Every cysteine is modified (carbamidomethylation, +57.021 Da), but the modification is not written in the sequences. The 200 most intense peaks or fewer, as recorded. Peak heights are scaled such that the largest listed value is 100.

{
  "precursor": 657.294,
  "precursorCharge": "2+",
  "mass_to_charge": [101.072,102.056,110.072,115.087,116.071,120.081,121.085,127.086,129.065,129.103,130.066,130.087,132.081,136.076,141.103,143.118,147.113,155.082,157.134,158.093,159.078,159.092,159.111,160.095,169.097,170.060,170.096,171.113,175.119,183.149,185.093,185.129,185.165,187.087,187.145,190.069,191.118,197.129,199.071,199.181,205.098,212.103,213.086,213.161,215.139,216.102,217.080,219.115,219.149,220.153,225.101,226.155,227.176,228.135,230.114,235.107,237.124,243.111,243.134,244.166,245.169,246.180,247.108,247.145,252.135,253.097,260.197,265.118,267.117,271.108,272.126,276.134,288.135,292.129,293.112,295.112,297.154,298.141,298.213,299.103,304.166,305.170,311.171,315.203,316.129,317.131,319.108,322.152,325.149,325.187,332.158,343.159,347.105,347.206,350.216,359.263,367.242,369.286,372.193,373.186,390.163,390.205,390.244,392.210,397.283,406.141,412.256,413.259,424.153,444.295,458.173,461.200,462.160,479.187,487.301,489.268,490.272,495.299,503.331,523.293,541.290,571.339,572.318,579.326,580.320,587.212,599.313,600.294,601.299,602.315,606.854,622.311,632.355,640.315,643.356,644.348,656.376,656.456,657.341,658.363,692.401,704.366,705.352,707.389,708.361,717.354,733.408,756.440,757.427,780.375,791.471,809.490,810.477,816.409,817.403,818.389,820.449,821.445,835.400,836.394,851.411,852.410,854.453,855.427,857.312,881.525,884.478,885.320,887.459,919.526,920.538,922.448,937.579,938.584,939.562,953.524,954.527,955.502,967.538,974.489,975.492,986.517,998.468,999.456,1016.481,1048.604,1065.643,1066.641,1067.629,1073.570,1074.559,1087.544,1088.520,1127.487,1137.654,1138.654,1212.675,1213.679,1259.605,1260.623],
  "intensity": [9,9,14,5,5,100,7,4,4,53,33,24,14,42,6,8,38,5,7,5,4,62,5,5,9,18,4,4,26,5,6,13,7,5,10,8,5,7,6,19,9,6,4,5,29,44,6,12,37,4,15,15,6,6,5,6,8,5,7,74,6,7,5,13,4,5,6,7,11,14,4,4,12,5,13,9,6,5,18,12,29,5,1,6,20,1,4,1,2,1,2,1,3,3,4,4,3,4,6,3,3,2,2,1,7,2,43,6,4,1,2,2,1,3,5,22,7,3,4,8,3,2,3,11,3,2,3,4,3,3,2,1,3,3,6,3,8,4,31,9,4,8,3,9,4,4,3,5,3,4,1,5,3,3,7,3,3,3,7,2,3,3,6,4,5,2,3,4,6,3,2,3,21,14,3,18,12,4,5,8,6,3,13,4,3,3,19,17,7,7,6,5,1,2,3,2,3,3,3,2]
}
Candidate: WEYMYEPAPK, probability 99%
Chemical formula: C63H84N12O17S | Explained intensity: 27% | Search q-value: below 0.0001 | From protein: coproporphyrinogen oxidase (NCU01546, F5H9D4) | Location: 383-392
Ions assigned: y(2)+ (244.166); imm(W) (159.092); y(1)-H2O+ (129.103); y(4)+ (412.256); imm(Y) (136.076); y(1)+ (147.113); y(1)-NH3+ (130.087); b(2)+ (316.129); y(2)-H2O+ (226.155); y(8)+ (998.468); a(2)+ (288.135); imm(E) (102.056); y(6)+ (704.366); y(5)-H2O+ (523.293); y(7)+ (835.400); y(4)+ isotope (413.259); y(2)+ isotope (245.169); y(3)+ (315.203); imm(W) isotope (160.095); internal-EPA (298.141); internal-EYM (424.153); internal-EYM-H2O (406.141); internal-YEPA (461.200); internal-YMY (458.173); b(2)+ isotope (317.131)

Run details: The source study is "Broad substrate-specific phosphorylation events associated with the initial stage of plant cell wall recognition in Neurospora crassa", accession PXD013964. Origin (species): Neurospora crassa. Sample details: strain: FGSC 2489; genotype: wild type; medium: Vogel's salts, pre-grown on 2% sucrose; treatment: D-galacturonic acid + L-rhamnose; dose: 1 mM each; time: 2 minute. Enzyme: trypsin. Instrument used: Q Exactive.